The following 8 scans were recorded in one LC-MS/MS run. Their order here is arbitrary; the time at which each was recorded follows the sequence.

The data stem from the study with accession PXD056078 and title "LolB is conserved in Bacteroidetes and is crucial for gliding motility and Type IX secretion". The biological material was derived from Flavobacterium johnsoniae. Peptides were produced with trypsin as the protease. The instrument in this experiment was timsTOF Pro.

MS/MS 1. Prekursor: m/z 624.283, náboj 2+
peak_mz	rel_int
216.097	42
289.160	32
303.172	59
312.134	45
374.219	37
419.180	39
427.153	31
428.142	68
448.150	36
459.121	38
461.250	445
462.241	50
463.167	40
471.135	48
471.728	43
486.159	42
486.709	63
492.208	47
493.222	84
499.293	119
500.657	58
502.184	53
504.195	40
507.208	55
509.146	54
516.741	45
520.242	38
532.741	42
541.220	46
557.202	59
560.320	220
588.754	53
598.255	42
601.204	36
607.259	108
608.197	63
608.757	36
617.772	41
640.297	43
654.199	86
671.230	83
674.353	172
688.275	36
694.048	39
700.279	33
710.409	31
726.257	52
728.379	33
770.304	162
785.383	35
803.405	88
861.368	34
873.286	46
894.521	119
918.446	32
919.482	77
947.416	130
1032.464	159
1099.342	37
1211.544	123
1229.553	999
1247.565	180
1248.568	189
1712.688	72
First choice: QSNDENVSAQR - 99%
Peak identities:
| m/z | ion |
|---|---|
| 461.250 | y4 |
| 560.320 | y5 |
| 1248.568 | precursor 13C |
| 1247.565 | precursor |
| 674.353 | y6 |
| 770.304 | b7-NH3 |
| 1032.464 | y9 |
| 803.405 | y7 |
| 671.230 | b6-NH3 |
| 428.142 | b4-NH3 |
| 303.172 | y2 |
| 516.741 | y9++ |
| 312.134 | b3-H2O |
| 216.097 | b2 |
| 374.219 | y3 |
| 785.383 | y7-H2O |
| 427.153 | b4-H2O |
RT: 8.3 min

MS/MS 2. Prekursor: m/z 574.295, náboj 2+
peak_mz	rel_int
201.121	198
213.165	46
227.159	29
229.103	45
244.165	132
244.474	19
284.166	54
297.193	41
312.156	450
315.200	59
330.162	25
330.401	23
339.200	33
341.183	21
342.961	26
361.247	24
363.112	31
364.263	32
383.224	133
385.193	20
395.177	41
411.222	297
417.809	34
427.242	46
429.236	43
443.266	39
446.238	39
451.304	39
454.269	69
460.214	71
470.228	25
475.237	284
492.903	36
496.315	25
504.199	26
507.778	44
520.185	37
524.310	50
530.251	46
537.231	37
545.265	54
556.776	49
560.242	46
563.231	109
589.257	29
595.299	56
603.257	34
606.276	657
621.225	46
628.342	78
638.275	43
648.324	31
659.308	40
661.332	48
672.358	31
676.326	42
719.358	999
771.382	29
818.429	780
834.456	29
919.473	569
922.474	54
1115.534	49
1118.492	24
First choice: DITVIMC[Carbamidomethyl]APK - 99%
Peak identities:
| m/z | ion |
|---|---|
| 719.358 | y6 |
| 818.429 | y7 |
| 606.276 | y5 |
| 919.473 | y8 |
| 312.156 | b3-H2O |
| 411.222 | b4-H2O |
| 475.237 | y4 |
| 201.121 | a2 |
| 244.165 | y2 |
| 315.200 | y3 |
| 524.310 | b5-H2O |
| 507.778 | y9-H2O++ |
| 429.236 | b4 |
| 297.193 | y3-H2O |
| 589.257 | y5-NH3 |
| 330.162 | b3 |
RT: 36.8 min

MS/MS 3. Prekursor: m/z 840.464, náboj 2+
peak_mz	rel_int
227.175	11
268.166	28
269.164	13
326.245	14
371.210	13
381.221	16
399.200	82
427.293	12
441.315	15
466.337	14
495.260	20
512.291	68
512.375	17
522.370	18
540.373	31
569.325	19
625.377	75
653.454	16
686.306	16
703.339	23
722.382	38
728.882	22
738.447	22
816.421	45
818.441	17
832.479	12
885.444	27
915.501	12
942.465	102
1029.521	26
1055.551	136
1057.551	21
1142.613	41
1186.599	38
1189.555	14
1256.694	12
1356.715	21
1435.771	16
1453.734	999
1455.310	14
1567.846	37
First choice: LLPGLMIGYNLNSFK - 99%
Peak identities:
| m/z | ion |
|---|---|
| 1453.734 | y13 |
| 1055.551 | y9 |
| 942.465 | y8 |
| 625.377 | b6 |
| 512.291 | internal PGLMI |
| 1186.599 | y10 |
| 722.382 | y6 |
| 268.166 | internal LPG |
| 885.444 | y7 |
| 738.447 | b7 |
| 1356.715 | y12 |
| 495.260 | y4 |
| 227.175 | b2 |
RT: 54.4 min

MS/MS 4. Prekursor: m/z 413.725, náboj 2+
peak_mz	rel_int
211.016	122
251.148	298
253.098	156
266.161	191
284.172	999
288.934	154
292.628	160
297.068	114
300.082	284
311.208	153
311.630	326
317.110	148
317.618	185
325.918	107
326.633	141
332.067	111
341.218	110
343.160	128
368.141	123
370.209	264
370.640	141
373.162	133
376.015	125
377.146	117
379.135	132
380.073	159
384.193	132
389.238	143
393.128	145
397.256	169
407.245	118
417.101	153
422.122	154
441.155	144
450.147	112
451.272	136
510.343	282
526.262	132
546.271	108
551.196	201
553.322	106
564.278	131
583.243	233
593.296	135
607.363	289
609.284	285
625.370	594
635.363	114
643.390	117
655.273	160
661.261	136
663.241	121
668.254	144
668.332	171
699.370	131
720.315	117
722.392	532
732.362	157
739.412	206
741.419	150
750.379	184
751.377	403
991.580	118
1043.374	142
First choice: SNDIIHK - 99%
Peak identities:
| m/z | ion |
|---|---|
| 284.172 | y2 |
| 625.370 | y5 |
| 722.392 | y6-NH3 |
| 607.363 | y5-H2O |
| 300.082 | b3-NH3 |
| 510.343 | y4 |
| 370.209 | y6++ |
| 739.412 | y6 |
| 266.161 | y2-H2O |
| 397.256 | y3 |
| 317.110 | b3 |
| 343.160 | internal NDI |
RT: 10.3 min

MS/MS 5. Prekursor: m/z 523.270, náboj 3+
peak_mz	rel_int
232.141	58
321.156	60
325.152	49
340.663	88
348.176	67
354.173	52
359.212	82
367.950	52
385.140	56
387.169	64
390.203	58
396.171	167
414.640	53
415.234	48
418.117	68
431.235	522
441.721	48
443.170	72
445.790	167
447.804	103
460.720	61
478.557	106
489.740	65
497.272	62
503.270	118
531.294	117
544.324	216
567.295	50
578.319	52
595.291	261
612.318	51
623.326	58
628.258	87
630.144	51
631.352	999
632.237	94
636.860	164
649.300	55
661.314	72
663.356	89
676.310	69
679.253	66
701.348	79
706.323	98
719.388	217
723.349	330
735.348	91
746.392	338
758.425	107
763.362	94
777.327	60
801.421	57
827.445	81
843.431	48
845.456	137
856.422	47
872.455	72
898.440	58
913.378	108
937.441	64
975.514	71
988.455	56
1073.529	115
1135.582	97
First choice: KM[Oxidation]TFAQVDSIAQGR - 99%
Peak identities:
| m/z | ion |
|---|---|
| 631.352 | y6 |
| 431.235 | y4 |
| 746.392 | y7 |
| 723.349 | b6 |
| 595.291 | b5 |
| 544.324 | y5 |
| 845.456 | y8 |
| 531.294 | b5-CH4SO |
| 758.425 | b7-CH4SO |
| 706.323 | b6-NH3 |
| 827.445 | y8-H2O |
| 937.441 | b8 |
| 460.720 | b8-NH3++ |
| 232.141 | y2 |
| 567.295 | a5 |
RT: 25.1 min

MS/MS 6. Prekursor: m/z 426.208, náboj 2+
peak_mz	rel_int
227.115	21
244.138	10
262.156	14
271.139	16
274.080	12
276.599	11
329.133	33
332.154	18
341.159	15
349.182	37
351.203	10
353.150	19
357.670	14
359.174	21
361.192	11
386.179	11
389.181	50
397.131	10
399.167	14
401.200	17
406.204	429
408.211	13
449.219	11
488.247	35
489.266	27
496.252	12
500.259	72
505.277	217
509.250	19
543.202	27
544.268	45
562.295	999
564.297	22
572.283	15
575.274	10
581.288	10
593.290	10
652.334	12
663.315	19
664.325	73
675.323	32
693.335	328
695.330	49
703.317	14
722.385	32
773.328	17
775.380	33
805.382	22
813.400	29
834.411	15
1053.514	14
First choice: GTMGVGSSR - 99%
Peak identities:
| m/z | ion |
|---|---|
| 562.295 | y6 |
| 406.204 | y4 |
| 693.335 | y7 |
| 505.277 | y5 |
| 389.181 | y4-NH3 |
| 349.182 | y3 |
| 488.247 | y5-NH3 |
| 329.133 | b4-H2O |
| 675.323 | y7-H2O |
| 332.154 | y3-NH3 |
| 262.156 | y2 |
| 244.138 | y2-H2O |
RT: 10.7 min

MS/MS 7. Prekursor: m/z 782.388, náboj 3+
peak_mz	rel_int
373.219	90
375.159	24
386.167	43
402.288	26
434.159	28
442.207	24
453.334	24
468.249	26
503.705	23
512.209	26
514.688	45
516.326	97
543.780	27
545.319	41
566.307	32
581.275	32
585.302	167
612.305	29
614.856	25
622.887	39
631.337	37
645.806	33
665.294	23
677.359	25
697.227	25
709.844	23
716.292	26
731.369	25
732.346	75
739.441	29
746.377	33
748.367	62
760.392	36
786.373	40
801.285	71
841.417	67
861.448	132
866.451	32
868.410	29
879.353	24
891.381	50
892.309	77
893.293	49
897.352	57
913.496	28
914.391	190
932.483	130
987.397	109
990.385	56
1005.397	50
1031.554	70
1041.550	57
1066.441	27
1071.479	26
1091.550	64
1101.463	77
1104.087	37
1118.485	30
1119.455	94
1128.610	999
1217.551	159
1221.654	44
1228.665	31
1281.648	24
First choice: QAEGGSSDC[Carbamidomethyl]LLVPVAIYPDPTR - 99%
Peak identities:
| m/z | ion |
|---|---|
| 1128.610 | y10 |
| 585.302 | y5 |
| 1217.551 | b12 |
| 861.448 | y7 |
| 932.483 | y8 |
| 987.397 | b10-H2O |
| 373.219 | y3 |
| 1101.463 | b11-NH3 |
| 892.309 | b9 |
| 1031.554 | y9 |
| 748.367 | y6 |
| 1005.397 | b10 |
| 386.167 | b4 |
| 1118.485 | b11 |
| 512.209 | b6-H2O |
RT: 48.4 min

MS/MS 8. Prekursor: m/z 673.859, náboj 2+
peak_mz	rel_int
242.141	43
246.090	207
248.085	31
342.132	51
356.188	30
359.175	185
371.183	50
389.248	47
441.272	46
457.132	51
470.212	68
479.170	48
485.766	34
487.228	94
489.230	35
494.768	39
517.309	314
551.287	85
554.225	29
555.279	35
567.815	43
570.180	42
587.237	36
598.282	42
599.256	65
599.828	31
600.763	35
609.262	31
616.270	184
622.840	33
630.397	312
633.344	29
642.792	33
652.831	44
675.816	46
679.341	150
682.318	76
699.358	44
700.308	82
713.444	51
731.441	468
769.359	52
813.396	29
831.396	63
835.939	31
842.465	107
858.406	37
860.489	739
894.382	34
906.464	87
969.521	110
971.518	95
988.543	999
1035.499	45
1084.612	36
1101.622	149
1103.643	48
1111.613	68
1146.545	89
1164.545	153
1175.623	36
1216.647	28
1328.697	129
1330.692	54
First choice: MNIQETIQTLR - 99%
Peak identities:
| m/z | ion |
|---|---|
| 988.543 | y8 |
| 860.489 | y7 |
| 731.441 | y6 |
| 517.309 | y4 |
| 630.397 | y5 |
| 246.090 | b2 |
| 359.175 | b3 |
| 616.270 | b5 |
| 1101.622 | y9 |
| 842.465 | y7-H2O |
| 971.518 | y8-NH3 |
| 487.228 | b4 |
| 700.308 | b6-NH3 |
| 470.212 | b4-NH3 |
| 599.256 | b5-NH3 |
| 713.444 | y6-H2O |
| 389.248 | y3 |
| 494.768 | y8++ |
| 1084.612 | y9-NH3 |
| 485.766 | y8-H2O++ |
| 599.828 | y10-NH3++ |
| 813.396 | b7-NH3 |
RT: 39.3 min